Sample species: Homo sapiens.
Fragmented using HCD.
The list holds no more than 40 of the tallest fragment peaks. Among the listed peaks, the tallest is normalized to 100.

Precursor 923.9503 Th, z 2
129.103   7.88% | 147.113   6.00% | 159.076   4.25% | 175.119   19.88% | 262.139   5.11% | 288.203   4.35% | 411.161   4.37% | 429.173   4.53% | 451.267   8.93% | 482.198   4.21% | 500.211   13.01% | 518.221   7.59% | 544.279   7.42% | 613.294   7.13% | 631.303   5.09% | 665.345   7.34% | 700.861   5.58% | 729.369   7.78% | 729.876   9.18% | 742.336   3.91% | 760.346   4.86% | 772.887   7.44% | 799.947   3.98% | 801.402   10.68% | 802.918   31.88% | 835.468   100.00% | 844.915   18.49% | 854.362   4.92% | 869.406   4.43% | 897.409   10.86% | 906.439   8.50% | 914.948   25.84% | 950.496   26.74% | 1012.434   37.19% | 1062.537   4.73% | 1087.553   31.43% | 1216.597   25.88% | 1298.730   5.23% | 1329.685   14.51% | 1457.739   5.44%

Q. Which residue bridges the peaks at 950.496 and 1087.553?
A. Taking the difference yields 137.057, in agreement with histidine (H), residue mass 137.059.

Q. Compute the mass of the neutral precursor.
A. Applying (m/z − 1.00728) × 2 yields 1845.886 Da.

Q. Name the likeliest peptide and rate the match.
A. SASGSGALEHDPSSIYLR, probability 99%

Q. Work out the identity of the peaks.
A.
y_7 835.468
b_11 1012.434
y_9 1087.553
y_8 950.496
y_10 1216.597
parent-H2O++ 914.948
y_1 175.119
y_16++ 844.915
y_11 1329.685
b_7-H2O 500.211
b_10 897.409
y_15++ 801.402
y_13++ isotope 729.876
y_3 451.267
y_13++ 729.369
b_7 518.221
y_14++ 772.887
y_9++ 544.279
y_11++ 665.345
b_8-H2O 613.294
y_12++ 700.861
y_13 1457.739
b_8 631.303
b_9 760.346
b_6-H2O 429.173
a_10 869.406
y_2 288.203
b_2 159.076
b_9-H2O 742.336

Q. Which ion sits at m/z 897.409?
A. That's b_10 at m/z 897.409, in other words the first 10 residues (SASGSGALEH), charge 1+.